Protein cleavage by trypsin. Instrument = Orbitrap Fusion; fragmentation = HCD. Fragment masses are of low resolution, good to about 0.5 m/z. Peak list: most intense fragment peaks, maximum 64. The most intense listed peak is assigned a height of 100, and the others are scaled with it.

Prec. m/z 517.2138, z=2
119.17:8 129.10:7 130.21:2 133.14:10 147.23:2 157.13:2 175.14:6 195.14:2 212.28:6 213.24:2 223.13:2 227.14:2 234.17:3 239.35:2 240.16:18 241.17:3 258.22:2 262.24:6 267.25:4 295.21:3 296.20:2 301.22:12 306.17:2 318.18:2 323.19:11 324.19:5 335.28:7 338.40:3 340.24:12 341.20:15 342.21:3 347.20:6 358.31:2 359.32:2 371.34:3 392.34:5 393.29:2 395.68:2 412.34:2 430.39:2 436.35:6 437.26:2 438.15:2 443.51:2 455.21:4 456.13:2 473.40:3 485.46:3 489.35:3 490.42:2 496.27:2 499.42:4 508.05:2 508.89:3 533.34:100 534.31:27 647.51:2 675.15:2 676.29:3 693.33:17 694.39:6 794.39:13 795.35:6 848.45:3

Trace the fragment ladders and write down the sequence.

A precursor at m/z 517.2138 with charge 2+ means a neutral mass of 1032.413 Da.

In the y series, reading runs from the C-terminus and begins at water plus a proton (19.018):
y1 175.14: +156.12 = R
y2 335.28: +160.14 = C(+57.02)
y3 436.35: +101.07 = T
y4 533.34: +96.99 = P
y5 693.33: +159.99 = C(+57.02)
y6 794.39: +101.06 = T
Subtract the last y ion from the whole peptide (MH+): 239.03 = a gap, not read here

The b ions, taken from the N-terminus, build up from a proton (1.007):
b 240.16: +239.15 = a gap, not read here
b 341.20: +101.04 = T

These singly charged ions give only part of the sequence: <239.15>TC[Carbamidomethyl]PTC[Carbamidomethyl]R.

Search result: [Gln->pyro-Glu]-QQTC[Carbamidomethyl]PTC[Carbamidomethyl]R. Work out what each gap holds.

[Gln->pyro-Glu]-QQ accounts for the 239.15 gap (calc. 239.091).
Peptide mass: 1032.412 Da (calculated).

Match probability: 99%
Marked peaks: 175.14 is y1; 223.13 is b2-NH3; 240.16 is b2; 267.25 is y4(2+); 323.19 is b3-H2O; 335.28 is y2; 341.20 is b3; 347.20 is y5(2+); 436.35 is y3; 437.26 is y3 13C; 533.34 is y4; 534.31 is y4 13C; 676.29 is y5-NH3; 693.33 is y5; 694.39 is y5 13C; 794.39 is y6; 795.35 is y6 13C